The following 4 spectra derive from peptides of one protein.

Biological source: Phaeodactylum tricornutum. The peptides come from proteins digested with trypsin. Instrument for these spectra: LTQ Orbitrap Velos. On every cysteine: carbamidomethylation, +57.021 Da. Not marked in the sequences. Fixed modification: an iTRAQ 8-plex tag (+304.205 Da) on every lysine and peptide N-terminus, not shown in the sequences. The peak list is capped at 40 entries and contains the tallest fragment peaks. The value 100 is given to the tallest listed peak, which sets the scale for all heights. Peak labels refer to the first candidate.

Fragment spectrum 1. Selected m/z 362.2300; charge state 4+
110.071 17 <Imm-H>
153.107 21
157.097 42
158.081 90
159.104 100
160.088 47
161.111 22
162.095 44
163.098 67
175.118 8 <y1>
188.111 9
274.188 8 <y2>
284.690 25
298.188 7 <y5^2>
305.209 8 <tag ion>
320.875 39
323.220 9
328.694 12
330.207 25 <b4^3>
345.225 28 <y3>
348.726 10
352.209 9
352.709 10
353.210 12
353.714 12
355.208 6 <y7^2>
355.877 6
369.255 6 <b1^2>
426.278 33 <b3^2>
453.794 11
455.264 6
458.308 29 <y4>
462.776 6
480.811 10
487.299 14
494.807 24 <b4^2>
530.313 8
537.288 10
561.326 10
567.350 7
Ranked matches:
#1 KGGHLAVR: strong

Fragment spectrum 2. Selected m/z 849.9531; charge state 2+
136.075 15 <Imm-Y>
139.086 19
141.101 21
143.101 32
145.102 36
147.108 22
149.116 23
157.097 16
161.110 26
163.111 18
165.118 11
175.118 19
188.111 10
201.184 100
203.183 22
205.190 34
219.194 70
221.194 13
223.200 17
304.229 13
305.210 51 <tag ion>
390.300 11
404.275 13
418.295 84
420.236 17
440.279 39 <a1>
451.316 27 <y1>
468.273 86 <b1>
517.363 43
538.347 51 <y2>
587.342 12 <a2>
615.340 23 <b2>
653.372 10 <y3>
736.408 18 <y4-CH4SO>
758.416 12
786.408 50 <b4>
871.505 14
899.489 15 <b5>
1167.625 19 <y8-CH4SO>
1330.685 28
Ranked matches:
#1 YFGNLM(ox)DSK: very strong

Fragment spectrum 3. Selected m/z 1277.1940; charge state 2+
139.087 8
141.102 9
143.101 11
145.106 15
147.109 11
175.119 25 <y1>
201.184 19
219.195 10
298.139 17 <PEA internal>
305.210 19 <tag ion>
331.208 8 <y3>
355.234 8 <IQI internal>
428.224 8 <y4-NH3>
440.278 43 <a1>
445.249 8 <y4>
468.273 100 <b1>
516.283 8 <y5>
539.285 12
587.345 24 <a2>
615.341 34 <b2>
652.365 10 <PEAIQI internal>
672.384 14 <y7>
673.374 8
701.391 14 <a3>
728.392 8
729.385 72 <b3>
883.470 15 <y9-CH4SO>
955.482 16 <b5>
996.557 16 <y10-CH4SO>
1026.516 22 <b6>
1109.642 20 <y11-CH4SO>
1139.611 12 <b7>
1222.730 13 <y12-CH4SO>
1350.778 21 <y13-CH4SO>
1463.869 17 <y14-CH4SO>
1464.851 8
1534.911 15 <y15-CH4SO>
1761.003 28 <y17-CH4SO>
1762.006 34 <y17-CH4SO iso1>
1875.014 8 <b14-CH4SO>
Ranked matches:
#1 YFNPEAIQILIQM(ox)GVANGVR: very strong

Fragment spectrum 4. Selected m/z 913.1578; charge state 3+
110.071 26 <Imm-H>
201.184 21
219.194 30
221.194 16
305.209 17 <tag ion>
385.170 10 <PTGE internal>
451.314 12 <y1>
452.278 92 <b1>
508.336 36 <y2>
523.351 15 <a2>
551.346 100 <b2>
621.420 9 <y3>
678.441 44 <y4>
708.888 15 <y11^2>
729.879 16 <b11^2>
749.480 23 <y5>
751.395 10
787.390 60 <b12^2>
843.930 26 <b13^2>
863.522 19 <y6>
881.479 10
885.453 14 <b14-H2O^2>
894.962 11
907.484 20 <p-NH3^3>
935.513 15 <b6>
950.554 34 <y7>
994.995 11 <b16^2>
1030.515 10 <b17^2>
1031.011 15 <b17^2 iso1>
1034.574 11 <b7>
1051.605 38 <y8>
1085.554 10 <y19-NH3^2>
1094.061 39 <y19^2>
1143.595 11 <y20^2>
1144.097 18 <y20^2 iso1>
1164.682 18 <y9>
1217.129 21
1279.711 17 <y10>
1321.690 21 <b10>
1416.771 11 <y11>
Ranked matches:
#1 FVPTGEVTGEHDLTSNAGLGK: very strong

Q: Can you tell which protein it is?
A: UDP-Glucose-Pyrophosphorylase/Phosphoglucomutase (UGP/PGM, B7GE51).

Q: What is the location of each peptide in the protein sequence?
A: KGGHLAVR (245-252), FVPTGEVTGEHDLTSNAGLGK (450-470), YFNPEAIQILIQMGVANGVR (535-554), YFGNLMDSK (848-856).

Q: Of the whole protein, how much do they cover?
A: Covered residues: 58/1057 (5%).